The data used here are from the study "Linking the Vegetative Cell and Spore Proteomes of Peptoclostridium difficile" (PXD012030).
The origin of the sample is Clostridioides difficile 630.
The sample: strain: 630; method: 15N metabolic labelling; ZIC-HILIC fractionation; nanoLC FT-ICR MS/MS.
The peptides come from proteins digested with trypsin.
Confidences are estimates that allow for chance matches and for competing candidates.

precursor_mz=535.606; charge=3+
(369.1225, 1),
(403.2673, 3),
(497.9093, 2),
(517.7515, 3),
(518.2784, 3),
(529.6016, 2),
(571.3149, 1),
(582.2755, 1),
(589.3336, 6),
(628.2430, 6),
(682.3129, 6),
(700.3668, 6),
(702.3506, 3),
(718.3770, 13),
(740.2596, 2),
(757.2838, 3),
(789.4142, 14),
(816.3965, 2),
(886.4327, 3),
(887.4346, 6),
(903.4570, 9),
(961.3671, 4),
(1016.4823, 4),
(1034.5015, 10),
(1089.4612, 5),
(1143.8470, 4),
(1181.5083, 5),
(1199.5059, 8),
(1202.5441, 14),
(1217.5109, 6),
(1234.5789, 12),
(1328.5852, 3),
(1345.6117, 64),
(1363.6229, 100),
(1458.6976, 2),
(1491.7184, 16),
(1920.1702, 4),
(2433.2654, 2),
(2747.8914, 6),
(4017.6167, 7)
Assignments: 403.27 [y3+]; 589.33 [y5+]; 718.38 [y6+]; 789.41 [y7+]; 903.46 [y8+]; 1034.50 [y9+]; 517.75 [y9++]; 582.28 [y10++]; 1234.58 [y11+]; 1363.62 [y12+]; 682.31 [y12++]; 1491.72 [y13+]; 497.91 [y13+++]; 571.31 [b5+]; 702.35 [b6+]; 816.40 [b7+]; 887.43 [b8+]; 1016.48 [b9+]; 1202.54 [b11+]; 1458.70 [b13+]; 700.37 [y6-H2O+]; 886.43 [y8-NH3+]; 1345.61 [y12-H2O+]; 529.60 [p-H2O+++]
Suggested sequence: IKEAEMNAEADKQK (confidence 99%)
Chemical formula: C66H113N19O25S
Calculated monoisotopic mass: 1603.7876 Da
Backbone bonds with an ion: 11 of 13
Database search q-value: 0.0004
Protein: Chaperone protein DnaK (dnaK, Q182E8)
Residues: 488-501
Taxon: Clostridioides difficile
Neutral mass: 1603.796 Da
Residues the ladder does not order: A10-D11, K12-Q13